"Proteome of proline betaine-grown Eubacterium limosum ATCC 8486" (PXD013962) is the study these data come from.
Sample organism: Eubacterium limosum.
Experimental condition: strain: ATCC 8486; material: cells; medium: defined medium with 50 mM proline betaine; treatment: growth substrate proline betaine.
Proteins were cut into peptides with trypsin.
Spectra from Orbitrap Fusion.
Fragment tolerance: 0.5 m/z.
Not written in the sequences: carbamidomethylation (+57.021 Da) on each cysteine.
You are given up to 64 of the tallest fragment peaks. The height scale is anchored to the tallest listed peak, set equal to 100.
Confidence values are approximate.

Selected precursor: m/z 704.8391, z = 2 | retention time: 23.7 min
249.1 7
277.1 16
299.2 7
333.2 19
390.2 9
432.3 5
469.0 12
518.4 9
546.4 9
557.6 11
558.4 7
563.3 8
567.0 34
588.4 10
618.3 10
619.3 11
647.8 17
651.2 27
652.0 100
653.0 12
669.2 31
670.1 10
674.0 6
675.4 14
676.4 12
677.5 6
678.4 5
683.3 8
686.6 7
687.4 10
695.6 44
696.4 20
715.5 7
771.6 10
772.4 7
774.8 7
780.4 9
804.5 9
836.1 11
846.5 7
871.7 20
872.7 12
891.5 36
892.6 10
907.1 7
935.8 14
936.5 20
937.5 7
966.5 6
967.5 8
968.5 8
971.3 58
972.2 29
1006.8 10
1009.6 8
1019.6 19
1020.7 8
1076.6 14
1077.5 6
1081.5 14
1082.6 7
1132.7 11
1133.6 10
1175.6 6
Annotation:
333.2 → y(3) +GTR
432.3 → y(4) +V
546.4 → y(5) +N
675.4 → y(6) +E
804.5 → y(7) +E
891.5 → y(8) +S
1019.6 → y(9) +Q
1132.7 → y(10) +I
567.0 → y(10)^2+
277.1 → b(2) +FE
390.2 → b(3) +I
518.4 → b(4) +Q
1076.6 → b(9)
1133.6 → b(10) +G
588.4 → b(5)-17
846.5 → b(7)-17
249.1 → a(2)
695.6 → prec-18^2+
892.6 → y(8) 13C
1020.7 → y(9) 13C
1077.5 → b(9) 13C
Possible sequences:
1) FEIQSEENVGTR (confidence 99%)
Mods: none; Molecular formula: C59H93N17O23; Precursor mass error: +0.4 ppm; Intensity explained: 33%; Backbone bonds with an ion: 9 of 11; Measured neutral mass: 1407.664 Da